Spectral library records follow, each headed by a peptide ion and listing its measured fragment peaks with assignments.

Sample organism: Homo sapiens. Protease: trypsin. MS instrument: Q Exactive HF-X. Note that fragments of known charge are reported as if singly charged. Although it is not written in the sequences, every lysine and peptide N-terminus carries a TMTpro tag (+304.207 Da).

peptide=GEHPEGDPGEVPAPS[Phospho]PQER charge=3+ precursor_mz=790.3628
110.07=13 "imm(H)", 138.05=5, 141.10=7 "int(PA-CO)", 155.08=7 "int(PG)", 169.10=7 "int(PA)", 175.12=13 "y1", 199.11=6 "int(PE-CO)", 227.10=8 "int(PE)",
230.17=5, 284.12=31 "int(PEG)", 305.21=6 "whole tag", 323.22=9, 383.19=10 "int(PGEV)", 399.15=26 "int(PEGD)", 467.27=7, 491.28=24 "b2",
529.27=36 "y4", 600.34=25 "a3", 626.29=6, 628.34=68 "b3", 682.27=6, 695.35=37 "y6-H3PO4", 766.38=5 "y7-H3PO4", 793.32=10 "y6",
826.44=7 "a5", 854.43=19 "b5", 863.44=100 "y8-H3PO4", 881.45=12, 911.45=6 "b6", 961.41=10 "y8", 962.50=12 "y9-H3PO4", 1008.47=5 "b7-H2O",
1026.48=94 "b7", 1180.56=14 "b9", 1245.62=34 "y12-H3PO4", 1263.63=7, 1281.60=11 "a10", 1309.60=45 "b10", 1408.67=10 "b11", 2040.10=5
P(correct): 0.99

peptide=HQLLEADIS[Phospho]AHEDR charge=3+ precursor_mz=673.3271
110.07=9 "imm(H)", 136.08=3, 175.12=15 "y1", 207.64=4, 221.64=5 "b1(2+)", 230.15=15, 230.17=3, 243.13=3 "int(LE)",
285.17=3, 290.15=7 "y2", 305.21=5 "whole tag", 321.21=3, 323.22=4, 333.70=2 "b3-NH3(2+)", 348.66=4 "y6-H3PO4(2+)", 414.28=6 "a1",
419.19=4 "y3", 442.27=36 "b1", 451.32=5, 458.21=3, 542.34=13 "a2", 556.25=9 "y4", 570.33=100 "b2", 627.28=5 "y5",
638.39=6, 655.42=20 "a3", 683.42=41 "b3", 696.31=10 "y6-H3PO4", 724.30=6, 796.50=7 "b4", 809.39=23 "y7-H3PO4", 924.42=13 "y8-H3PO4",
925.54=8 "b5", 995.45=18 "y9-H3PO4", 1030.44=6, 1106.48=7, 1111.61=4 "b7", 1124.50=20 "y10-H3PO4", 1237.58=13 "y11-H3PO4", 1350.67=3 "y12-H3PO4"
P(correct): 0.99

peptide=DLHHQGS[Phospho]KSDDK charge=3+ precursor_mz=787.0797
110.07=16 "imm(H)", 138.06=56, 168.07=12, 175.12=10, 186.08=7, 204.09=18, 230.17=22, 233.18=11,
300.44=11, 300.45=8, 305.21=21 "whole tag", 323.22=28, 388.29=11, 420.24=25 "b1", 451.32=21 "y1", 467.27=8,
533.33=14 "b2", 566.35=11 "y2", 642.39=11 "a3", 670.38=24 "b3", 762.90=8, 768.41=8 "y4", 807.44=14 "b4", 848.46=12 "b10-H3PO4(2+)",
905.97=11 "b11-H3PO4(2+)", 914.98=8, 935.51=9 "b5", 1044.06=10, 1052.06=12, 1326.76=8 "y7-H3PO4", 1591.87=22 "y9-H3PO4", 2082.09=14,
2099.11=60, 2105.13=63, 2118.12=10, 2123.13=16, 2244.23=8, 2260.24=100, 2359.22=11 "precursor", 2474.17=8
P(correct): 0.95

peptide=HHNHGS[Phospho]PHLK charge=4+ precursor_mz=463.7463
110.07=100 "imm(H)", 166.06=6, 195.09=3 "int(HG)", 196.11=4, 207.12=11 "int(PH-CO)", 207.64=5, 210.44=15, 224.10=3,
224.11=4 "int(HN-CO)", 230.17=5, 233.18=4, 235.12=14 "int(PH)", 252.11=9 "int(HN)", 264.11=3, 290.17=6 "b2(2+)", 300.45=4,
305.21=18 "whole tag", 312.27=3, 323.23=4, 333.17=3, 333.19=3, 351.24=6 "y3(2+)", 371.16=3, 414.28=15 "a1",
442.27=35 "b1", 451.32=36 "y1", 469.73=6, 478.74=9 "b6-H3PO4(2+)", 479.24=14, 551.34=3 "a2", 564.40=27 "y2", 579.33=7 "b2",
693.38=15 "b3", 702.47=3, 798.52=5 "y4", 802.44=5 "a4", 830.44=4 "b4", 1025.54=11, 1053.53=5 "b7-H3PO4", 1162.59=14
P(correct): 0.99

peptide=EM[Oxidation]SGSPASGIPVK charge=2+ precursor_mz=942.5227
230.17=16, 233.18=4, 305.21=9 "whole tag", 406.26=6 "a1", 434.26=18 "b1", 451.32=36 "y1", 493.32=4, 517.29=4 "b2-CH4SO",
581.29=4 "b2", 604.33=3 "b3-CH4SO", 647.44=100 "y3", 661.35=5 "b4-CH4SO", 720.39=5, 730.37=4, 748.38=18 "b5-CH4SO", 760.53=3 "y4",
784.38=4 "a5", 812.38=13 "b5", 817.55=5 "y5", 904.58=6 "y6", 916.47=6 "b7-CH4SO", 980.47=4 "b7", 1003.50=5 "b8-CH4SO", 1042.51=5,
1060.52=19 "b9-CH4SO", 1072.67=14 "y8", 1124.52=10 "b9", 1145.61=9, 1173.61=24 "b10-CH4SO", 1209.61=5 "a10", 1237.61=12 "b10", 1625.73=4,
1630.75=3, 1658.90=10, 1664.92=19, 1728.92=7, 1734.00=3, 1785.87=6, 1820.04=28, 1884.04=10 "precursor"
P(correct): 0.99